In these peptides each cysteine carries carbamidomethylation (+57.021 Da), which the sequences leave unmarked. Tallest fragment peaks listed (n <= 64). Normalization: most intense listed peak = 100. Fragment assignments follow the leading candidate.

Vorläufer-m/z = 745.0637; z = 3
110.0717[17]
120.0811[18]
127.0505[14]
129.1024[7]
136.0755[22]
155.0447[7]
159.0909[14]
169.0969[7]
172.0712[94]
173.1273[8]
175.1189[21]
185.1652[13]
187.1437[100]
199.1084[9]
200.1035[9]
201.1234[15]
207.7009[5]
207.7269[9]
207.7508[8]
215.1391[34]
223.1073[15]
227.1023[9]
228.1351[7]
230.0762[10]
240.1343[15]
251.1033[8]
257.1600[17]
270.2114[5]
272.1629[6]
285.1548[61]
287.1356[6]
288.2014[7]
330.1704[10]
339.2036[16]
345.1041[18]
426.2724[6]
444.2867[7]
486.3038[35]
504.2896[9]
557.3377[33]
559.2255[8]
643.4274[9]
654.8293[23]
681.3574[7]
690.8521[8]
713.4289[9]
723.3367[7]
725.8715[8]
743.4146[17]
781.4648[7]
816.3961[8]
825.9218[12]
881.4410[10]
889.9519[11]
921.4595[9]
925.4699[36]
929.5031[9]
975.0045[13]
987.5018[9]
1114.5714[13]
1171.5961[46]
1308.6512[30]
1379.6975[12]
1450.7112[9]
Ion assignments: 175.1189: y1 | 288.2014: y2 | 486.3038: y4 | 557.3377: y5 | 743.4146: y6 | 929.5031: y7 | 1114.5714: y9 | 1171.5961: y10 | 1308.6512: y11 | 654.8293: y11++ | 1379.6975: y12 | 1450.7112: y13 | 725.8715: y13++ | 825.9218: y15++ | 889.9519: y16++ | 925.4699: y17++ | 975.0045: y18++ | 172.0712: b2 | 285.1548: b3 | 881.4410: y16-NH3++ | 155.0447: b2-NH3 | 257.1600: a3 | 169.0969: AP internal | 173.1273: SL-CO internal | 187.1437: TL-CO internal | 199.1084: PT internal | 200.1035: AQ internal | 201.1234: SL internal | 215.1391: TL internal | 228.1351: NL internal | 287.1356: AQS internal | 110.0717: imm H | 159.0909: imm W
Plausible peptides:
1. GNLVAQSLAAHGGQWWAPTLR (99%)
PTMs: none
Formula: C101H153N31O27
Calculated monoisotopic mass: 2232.1552 Da
Precursor error: +6.3 ppm
Intensity explained: 71%
Bonds covered: 16 of 20
Neutral mass: 2232.169 Da

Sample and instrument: The proteins underwent trypsin digestion. Instrument: Q Exactive; fragmentation: HCD.